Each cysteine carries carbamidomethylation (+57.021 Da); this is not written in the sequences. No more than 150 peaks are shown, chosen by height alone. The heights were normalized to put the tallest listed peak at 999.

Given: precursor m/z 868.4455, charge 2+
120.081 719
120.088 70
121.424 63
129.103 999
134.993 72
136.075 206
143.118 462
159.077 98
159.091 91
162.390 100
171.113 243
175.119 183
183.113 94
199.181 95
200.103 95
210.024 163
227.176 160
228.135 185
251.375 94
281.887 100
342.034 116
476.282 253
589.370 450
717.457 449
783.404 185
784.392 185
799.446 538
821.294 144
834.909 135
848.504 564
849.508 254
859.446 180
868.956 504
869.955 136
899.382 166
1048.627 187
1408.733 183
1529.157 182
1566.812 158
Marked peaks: 143.12 [a_2] | 171.11 [b_2] | 175.12 [y_1] | 228.14 [b_3] | 476.28 [y_4] | 589.37 [y_5] | 717.46 [y_6] | 783.40 [y_14++] | 848.50 [y_7] | 849.51 [y_7 iso1] | 859.45 [precursor-H2O++] | 1048.63 [y_9]
Ranking:
1. GLGTDEDSIMKLLTSR 0.99
Elemental formula: C72H126N20O27S
Precursor mass error: -3.3 ppm
Intensity explained: 39%
Bond coverage: 8 of 15
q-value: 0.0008
Precursor neutral mass: 1734.876 Da
Residues the ladder does not order: G1-L2, T4-D7, S8-I9, L13-S15

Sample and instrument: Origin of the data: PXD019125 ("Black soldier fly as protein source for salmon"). Sample from Salmo salar. Skin mucus soluble protein (20 µg in PBS, pH 8 with ammonium bicarbonate) digested with trypsin overnight; nanoLC (Ultimate 3000) coupled to Q Exactive LC-MS/MS; MaxQuant label-free (MaxLFQ) quantification against salmon proteome. Sample details: material: skin mucus; time: 7 weeks of feeding. Protease used: trypsin. Precursors were fragmented using HCD; instrument: Q Exactive.